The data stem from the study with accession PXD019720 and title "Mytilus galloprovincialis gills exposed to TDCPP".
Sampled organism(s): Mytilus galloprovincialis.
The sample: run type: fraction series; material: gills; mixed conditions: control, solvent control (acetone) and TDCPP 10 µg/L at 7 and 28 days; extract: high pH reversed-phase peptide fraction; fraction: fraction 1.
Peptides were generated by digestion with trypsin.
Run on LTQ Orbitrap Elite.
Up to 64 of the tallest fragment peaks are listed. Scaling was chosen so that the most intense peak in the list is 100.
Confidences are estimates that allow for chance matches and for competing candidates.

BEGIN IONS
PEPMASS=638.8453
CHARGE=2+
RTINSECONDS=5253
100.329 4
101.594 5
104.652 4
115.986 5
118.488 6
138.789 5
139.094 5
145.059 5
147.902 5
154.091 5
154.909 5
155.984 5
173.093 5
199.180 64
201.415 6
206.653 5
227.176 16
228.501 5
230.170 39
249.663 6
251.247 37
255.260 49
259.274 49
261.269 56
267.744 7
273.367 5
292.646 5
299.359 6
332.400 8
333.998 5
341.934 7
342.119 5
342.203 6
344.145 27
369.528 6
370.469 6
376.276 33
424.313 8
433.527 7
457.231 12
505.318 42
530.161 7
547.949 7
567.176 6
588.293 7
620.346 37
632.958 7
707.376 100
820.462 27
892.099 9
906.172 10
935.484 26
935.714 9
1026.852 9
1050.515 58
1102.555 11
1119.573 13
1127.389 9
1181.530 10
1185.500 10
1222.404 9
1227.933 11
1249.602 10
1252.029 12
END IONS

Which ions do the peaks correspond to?
376.276 y1 +K(tmt); 505.318 y2 +E; 620.346 y3 +D; 707.376 y4 +S; 820.462 y5 +L; 935.484 y6 +D; 1050.515 y7 +D; 227.176 b2 +II; 342.203 b3 +D; 457.231 b4 +D; 199.180 a2; 344.145 int IDD; 230.170 cleaved tag

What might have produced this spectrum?
IIDDLSDEK(tmt), 0.99

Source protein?
Uncharacterized protein (MGAL_10B077567, A0A8B6HIW0), residues 141 to 149.

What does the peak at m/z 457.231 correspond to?
What appears at m/z 457.231 is b4, namely the first 4 residues (IIDD), charge 1+.

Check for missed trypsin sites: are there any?
None were missed.

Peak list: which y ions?
y1, y2, y3, y4, y5, y6 and y7.